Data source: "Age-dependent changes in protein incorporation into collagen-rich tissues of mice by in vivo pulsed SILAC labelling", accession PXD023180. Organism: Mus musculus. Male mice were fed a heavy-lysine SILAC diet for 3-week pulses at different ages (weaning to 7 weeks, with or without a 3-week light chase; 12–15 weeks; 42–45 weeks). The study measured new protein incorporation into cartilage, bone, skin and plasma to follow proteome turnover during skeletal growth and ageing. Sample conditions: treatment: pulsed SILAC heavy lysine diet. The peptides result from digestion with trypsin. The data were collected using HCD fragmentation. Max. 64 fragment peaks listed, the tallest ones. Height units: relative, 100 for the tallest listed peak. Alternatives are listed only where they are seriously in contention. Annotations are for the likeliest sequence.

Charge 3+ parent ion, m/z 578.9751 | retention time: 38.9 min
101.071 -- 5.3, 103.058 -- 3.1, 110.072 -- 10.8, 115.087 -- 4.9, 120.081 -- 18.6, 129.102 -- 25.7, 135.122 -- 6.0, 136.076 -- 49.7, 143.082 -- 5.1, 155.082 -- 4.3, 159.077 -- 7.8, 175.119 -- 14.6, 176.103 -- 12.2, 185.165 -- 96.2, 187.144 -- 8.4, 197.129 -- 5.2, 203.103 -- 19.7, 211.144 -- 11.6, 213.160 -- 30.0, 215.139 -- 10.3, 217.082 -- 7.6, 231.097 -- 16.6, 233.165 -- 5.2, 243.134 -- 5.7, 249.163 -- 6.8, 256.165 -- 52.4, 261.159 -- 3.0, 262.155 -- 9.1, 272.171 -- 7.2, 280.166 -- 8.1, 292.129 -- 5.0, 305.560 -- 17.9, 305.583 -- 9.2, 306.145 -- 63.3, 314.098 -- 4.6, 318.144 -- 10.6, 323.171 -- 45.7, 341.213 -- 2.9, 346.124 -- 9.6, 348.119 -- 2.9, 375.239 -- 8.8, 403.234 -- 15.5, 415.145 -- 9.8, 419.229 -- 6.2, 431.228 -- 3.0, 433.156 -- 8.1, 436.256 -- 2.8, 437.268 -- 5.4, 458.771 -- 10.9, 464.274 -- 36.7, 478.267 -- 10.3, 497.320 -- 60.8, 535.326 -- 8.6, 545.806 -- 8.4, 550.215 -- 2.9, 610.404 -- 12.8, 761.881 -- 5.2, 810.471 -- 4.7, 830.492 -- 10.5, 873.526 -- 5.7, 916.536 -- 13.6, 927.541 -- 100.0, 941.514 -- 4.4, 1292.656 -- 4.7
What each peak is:
175.119 → y1 +R
272.171 → y2 +P
497.320 → y4 +PK
249.163 → y4++
610.404 → y5 +I
830.492 → y7 +GY
927.541 → y8 +P
464.274 → y8++
545.806 → y9++ +Y
1292.656 → y11 +DS
761.881 → y13++ +TE
213.160 → b2 +VI
185.165 → a2
155.082 → internal PG
187.144 → internal IT-CO
197.129 → internal IT-H2O
203.103 → internal TE-CO
211.144 → internal IP
215.139 → internal IT
231.097 → internal TE
318.144 → internal YPG
346.124 → internal TED
431.228 → internal PGYI
433.156 → internal TEDS
136.076 → Imm-Y
Putative peptide: VITEDSYPGYIPKPR (99%)
Mods: none; Calculated monoisotopic mass: 1733.8988 Da; Precursor error: +2.7 ppm; Backbone bonds with an ion: 9 of 14; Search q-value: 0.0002; Protein's organism: Mus musculus; Order taken from the database: V1-I2, T3-E4, D5-S6, G9-Y10, P12-K13